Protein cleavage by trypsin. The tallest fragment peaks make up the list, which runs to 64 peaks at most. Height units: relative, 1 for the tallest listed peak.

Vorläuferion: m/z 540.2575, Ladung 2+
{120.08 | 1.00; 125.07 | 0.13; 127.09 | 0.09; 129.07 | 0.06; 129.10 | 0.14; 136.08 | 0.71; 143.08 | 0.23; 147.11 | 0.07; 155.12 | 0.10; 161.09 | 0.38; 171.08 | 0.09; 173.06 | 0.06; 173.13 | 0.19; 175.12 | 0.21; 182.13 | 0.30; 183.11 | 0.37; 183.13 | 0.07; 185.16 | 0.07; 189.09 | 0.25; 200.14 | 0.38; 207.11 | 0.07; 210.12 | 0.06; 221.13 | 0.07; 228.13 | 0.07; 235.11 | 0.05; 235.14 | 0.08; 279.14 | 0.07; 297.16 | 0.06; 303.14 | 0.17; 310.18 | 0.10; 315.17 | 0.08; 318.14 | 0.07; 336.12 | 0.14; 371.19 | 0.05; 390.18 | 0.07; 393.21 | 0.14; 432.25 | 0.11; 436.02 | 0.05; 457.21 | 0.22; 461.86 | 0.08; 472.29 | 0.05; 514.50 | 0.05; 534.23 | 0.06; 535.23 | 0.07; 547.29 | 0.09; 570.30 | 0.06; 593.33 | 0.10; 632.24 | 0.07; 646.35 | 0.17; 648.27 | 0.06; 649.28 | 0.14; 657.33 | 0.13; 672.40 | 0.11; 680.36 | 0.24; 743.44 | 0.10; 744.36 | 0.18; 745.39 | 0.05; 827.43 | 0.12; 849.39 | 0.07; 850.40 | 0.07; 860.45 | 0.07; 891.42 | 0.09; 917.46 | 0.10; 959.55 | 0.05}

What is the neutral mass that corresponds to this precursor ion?
Taking the proton mass 1.00728 off the m/z and then multiplying by 2 gives 1078.500 Da.

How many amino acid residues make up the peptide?
The peptide has 9 residues.

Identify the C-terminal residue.
K (lysine).

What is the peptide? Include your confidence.
STFSSIM[+15.9949]YK (almost certain)

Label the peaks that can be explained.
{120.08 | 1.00 immonium F; 125.07 | 0.13 unassigned; 127.09 | 0.09 unassigned; 129.07 | 0.06 unassigned; 129.10 | 0.14 y1-H2O+; 136.08 | 0.71 immonium Y; 143.08 | 0.23 unassigned; 147.11 | 0.07 y1+; 155.12 | 0.10 unassigned; 161.09 | 0.38 a2+; 171.08 | 0.09 b2-H2O+; 173.06 | 0.06 unassigned; 173.13 | 0.19 unassigned; 175.12 | 0.21 unassigned; 182.13 | 0.30 unassigned; 183.11 | 0.37 unassigned; 183.13 | 0.07 unassigned; 185.16 | 0.07 unassigned; 189.09 | 0.25 b2+; 200.14 | 0.38 unassigned; 207.11 | 0.07 unassigned; 210.12 | 0.06 unassigned; 221.13 | 0.07 unassigned; 228.13 | 0.07 unassigned; 235.11 | 0.05 unassigned; 235.14 | 0.08 unassigned; 279.14 | 0.07 unassigned; 297.16 | 0.06 unassigned; 303.14 | 0.17 unassigned; 310.18 | 0.10 y2+; 315.17 | 0.08 unassigned; 318.14 | 0.07 b3-H2O+; 336.12 | 0.14 unassigned; 371.19 | 0.05 unassigned; 390.18 | 0.07 unassigned; 393.21 | 0.14 y3-CH4SO+; 432.25 | 0.11 unassigned; 436.02 | 0.05 unassigned; 457.21 | 0.22 y3+; 461.86 | 0.08 unassigned; 472.29 | 0.05 unassigned; 514.50 | 0.05 unassigned; 534.23 | 0.06 unassigned; 535.23 | 0.07 unassigned; 547.29 | 0.09 unassigned; 570.30 | 0.06 y4+; 593.33 | 0.10 y5-CH4SO+; 632.24 | 0.07 unassigned; 646.35 | 0.17 unassigned; 648.27 | 0.06 unassigned; 649.28 | 0.14 unassigned; 657.33 | 0.13 y5+; 672.40 | 0.11 unassigned; 680.36 | 0.24 y6-CH4SO+; 743.44 | 0.10 unassigned; 744.36 | 0.18 y6+; 745.39 | 0.05 unassigned; 827.43 | 0.12 y7-CH4SO+; 849.39 | 0.07 unassigned; 850.40 | 0.07 unassigned; 860.45 | 0.07 unassigned; 891.42 | 0.09 y7+; 917.46 | 0.10 unassigned; 959.55 | 0.05 unassigned}

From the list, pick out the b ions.
b2.

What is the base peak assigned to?
m/z: 120.08 | Ion: immonium F | Description: the immonium ion of phenylalanine